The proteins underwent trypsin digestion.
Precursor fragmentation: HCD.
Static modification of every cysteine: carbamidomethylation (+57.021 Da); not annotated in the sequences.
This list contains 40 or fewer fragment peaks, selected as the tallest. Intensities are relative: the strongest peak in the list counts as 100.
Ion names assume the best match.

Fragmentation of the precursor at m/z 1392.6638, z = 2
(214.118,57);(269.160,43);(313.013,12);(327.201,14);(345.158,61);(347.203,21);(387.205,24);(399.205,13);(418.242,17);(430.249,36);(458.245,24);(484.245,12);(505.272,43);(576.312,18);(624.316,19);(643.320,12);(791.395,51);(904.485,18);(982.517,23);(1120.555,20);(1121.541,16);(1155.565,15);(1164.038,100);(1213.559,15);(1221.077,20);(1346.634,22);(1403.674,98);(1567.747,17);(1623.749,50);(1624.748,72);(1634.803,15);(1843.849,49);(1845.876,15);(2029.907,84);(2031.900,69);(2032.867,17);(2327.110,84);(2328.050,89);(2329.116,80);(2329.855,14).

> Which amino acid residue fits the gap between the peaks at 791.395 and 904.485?
The step is 113.090; leucine or isoleucine (L/I) has residue mass 113.084 and matches it.

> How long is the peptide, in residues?
28 amino acid residues.

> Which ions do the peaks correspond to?
1164.038 (y23^2) | 1403.674 (y14) | 2327.110 (y23) | 2029.907 (y20) | 1624.748 (y16 iso1) | 345.158 (b4) | 214.118 (b3) | 791.395 (y8) | 1623.749 (y16) | 1843.849 (y18) | 505.272 (y5) | 430.249 (a5) | 387.205 (int AAML) | 458.245 (b5) | 1346.634 (y13) | 347.203 (y3) | 1120.555 (y11) | 904.485 (y9) | 576.312 (y6) | 418.242 (y4)

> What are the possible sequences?
1. AAAMLPTVGEGYGYGPESELSQASAATR (99%)

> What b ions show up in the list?
b3, b4 and b5.

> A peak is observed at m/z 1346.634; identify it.
Identity of m/z 1346.634: y13 - the last 13 residues (PESELSQASAATR), charge 1+.

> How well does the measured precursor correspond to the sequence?
Against the calculated m/z of 1392.6609, the error is +2.1 ppm.